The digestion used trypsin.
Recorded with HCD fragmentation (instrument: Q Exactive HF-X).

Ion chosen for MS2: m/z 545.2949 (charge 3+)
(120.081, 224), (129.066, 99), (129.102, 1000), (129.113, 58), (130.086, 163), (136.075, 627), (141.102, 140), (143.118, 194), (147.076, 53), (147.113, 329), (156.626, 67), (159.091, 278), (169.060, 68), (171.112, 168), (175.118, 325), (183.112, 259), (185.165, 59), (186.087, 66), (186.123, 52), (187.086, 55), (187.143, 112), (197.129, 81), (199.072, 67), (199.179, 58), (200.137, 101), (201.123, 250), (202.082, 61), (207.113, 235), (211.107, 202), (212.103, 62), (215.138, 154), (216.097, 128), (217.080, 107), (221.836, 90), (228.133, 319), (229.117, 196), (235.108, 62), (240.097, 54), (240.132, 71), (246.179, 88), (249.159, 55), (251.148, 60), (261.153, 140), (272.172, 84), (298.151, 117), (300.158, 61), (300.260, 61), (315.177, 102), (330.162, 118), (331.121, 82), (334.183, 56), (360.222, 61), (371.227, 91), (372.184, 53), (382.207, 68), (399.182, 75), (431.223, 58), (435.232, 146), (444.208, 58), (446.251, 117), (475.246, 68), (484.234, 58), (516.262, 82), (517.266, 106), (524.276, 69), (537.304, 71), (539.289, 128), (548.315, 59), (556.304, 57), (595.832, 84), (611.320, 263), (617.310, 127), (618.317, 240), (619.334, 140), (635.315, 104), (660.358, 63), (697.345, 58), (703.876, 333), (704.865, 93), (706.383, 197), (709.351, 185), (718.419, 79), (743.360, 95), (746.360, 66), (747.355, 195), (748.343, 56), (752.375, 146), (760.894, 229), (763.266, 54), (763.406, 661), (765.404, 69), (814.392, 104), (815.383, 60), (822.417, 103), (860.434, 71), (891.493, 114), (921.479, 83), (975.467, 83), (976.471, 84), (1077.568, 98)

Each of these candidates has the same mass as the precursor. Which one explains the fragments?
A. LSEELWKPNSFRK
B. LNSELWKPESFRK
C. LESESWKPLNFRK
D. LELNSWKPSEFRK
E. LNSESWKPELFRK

The answer is B. Matched b and y ions: 5 for A, 15 for B, 3 for C, 9 for D and 7 for E.

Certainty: 99%
Annotated peaks:
120.081 → imm F
129.102 → y1-H2O
129.113 → imm R
130.086 → y1-NH3
147.113 → y1
159.091 → imm W
200.137 → a2
211.107 → b2-NH3
228.133 → b2
330.162 → int SEL
331.121 → int NSE
382.207 → y6++
444.208 → b4
446.251 → y7++
537.304 → y4
539.289 → y8++
595.832 → y9++
660.358 → y10++
703.876 → y11++
743.360 → b6
752.375 → y12-NH3++
760.894 → y12++
763.406 → y6
891.493 → y7
1077.568 → y8